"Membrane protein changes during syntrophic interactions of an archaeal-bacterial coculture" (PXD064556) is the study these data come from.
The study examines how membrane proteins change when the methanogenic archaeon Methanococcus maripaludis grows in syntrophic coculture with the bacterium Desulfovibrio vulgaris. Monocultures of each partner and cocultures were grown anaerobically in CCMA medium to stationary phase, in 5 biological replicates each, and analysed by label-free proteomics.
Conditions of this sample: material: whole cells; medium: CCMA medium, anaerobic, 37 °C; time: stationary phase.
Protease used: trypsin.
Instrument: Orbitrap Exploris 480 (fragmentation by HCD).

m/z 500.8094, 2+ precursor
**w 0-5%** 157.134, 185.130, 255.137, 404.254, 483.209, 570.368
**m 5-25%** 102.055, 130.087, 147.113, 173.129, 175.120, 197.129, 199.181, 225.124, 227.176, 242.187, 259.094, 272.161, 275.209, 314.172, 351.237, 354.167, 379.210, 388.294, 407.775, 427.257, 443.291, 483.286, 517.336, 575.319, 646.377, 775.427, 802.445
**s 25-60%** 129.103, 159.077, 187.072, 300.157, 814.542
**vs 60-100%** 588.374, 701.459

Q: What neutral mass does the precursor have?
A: The neutral mass is 999.604 Da, from (m/z − 1.00728) × 2.

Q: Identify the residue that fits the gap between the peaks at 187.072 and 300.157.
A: Gap: 113.085 | Match: leucine or isoleucine (L/I) | Residue mass: 113.084

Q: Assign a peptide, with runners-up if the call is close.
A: DALIAELKK (99%)

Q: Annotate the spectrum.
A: 701.46 = y6; 588.37 = y5; 187.07 = b2; 300.16 = b3; 814.54 = y7; 159.08 = a2; 129.10 = y1-H2O; 275.21 = y2; 517.34 = y4; 407.78 = y7^2; 199.18 = internal-LI-CO; 147.11 = y1; 388.29 = y3; 314.17 = internal-IAE; 242.19 = internal-LK; 102.06 = imm E; 427.26 = internal-LIAE; 130.09 = y1-NH3; 272.16 = a3; 227.18 = internal-LI; 443.29 = y8^2; 351.24 = y6^2; 570.37 = y5-H2O; 185.13 = internal-AL; 157.13 = internal-AL-CO

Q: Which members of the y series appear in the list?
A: y1, y2, y3, y4, y5, y6, y7 and y8.

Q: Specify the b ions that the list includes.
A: b2 and b3.

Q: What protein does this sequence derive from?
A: Thioredoxin:Glutaredoxin:Thioredoxins/glutaredoxi n (MMP1635, Q6LWS1, Methanococcus maripaludis), residues 72 to 80.